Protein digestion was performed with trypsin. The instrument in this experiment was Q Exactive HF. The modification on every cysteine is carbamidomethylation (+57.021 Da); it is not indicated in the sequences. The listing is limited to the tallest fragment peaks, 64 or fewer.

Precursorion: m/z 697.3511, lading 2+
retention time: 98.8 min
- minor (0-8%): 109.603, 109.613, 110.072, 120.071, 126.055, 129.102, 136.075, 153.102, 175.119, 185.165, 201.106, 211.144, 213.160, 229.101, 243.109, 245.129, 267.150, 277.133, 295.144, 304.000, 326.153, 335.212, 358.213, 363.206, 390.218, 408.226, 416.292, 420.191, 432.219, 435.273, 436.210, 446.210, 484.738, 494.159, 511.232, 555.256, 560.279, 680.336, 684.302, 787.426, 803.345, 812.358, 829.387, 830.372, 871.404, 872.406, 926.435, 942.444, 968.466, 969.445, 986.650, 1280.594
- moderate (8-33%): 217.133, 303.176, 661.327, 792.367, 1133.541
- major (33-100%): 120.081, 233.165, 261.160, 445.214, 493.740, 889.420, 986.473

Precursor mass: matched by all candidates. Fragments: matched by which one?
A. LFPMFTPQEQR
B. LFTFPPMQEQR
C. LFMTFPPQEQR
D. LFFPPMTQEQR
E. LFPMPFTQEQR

Answer: D

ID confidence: 99%
Ion assignments:
- y8(2+), 493.740
- y7, 889.420
- y8, 986.473
- a2, 233.165
- b2, 261.160
- imm F, 120.081
- y7(2+), 445.214
- y9, 1133.541
- y5, 661.327
- y6, 792.367
- y2, 303.176
- internal FP-CO, 217.133
- y8-NH3, 969.445
- y1, 175.119
- y7-H2O(2+), 436.210
- internal PPMTQE, 684.302
- internal FP, 245.129
- internal PM-CO, 201.106
- y4, 560.279
- internal PM, 229.101
- y8-H2O, 968.466
- y8-H2O(2+), 484.738
- internal FF-CO, 267.150
- y3, 432.219
- y7-H2O, 871.404
- internal PPM, 326.153
- b3-H2O, 390.218
- internal FF, 295.144
- b3, 408.226
- internal PPMTQ, 555.256